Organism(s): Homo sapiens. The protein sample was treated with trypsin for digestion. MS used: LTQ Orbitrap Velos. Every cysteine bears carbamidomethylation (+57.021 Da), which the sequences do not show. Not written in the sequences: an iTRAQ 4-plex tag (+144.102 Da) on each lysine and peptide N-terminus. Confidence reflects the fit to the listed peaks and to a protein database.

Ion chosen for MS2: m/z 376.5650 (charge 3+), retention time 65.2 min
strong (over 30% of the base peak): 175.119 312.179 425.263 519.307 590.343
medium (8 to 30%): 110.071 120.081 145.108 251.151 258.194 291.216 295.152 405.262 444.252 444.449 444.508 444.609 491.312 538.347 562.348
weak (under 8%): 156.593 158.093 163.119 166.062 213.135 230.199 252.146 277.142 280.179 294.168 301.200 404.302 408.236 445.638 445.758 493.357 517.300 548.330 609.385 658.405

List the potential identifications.
LFNAIIHR (99%)

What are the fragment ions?
* 110.07 = Imm-H
* 120.08 = Imm-F
* 145.11 = tag ion
* 156.59 = y2++
* 158.09 = y1-NH3+
* 175.12 = y1+
* 213.14 = y3++
* 230.20 = a1+
* 251.15 = IH internal
* 258.19 = b1+
* 294.17 = y2-H2O+
* 295.15 = y2-NH3+
* 312.18 = y2+
* 405.26 = b2+
* 408.24 = y3-NH3+
* 425.26 = y3+
* 491.31 = a3+
* 519.31 = b3+
* 538.35 = y4+
* 562.35 = a4+
* 590.34 = b4+
* 609.39 = y5+

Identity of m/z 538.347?
Identity of m/z 538.347: y4+ - the last 4 residues (IIHR), charge 1+.

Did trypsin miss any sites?
No site was missed.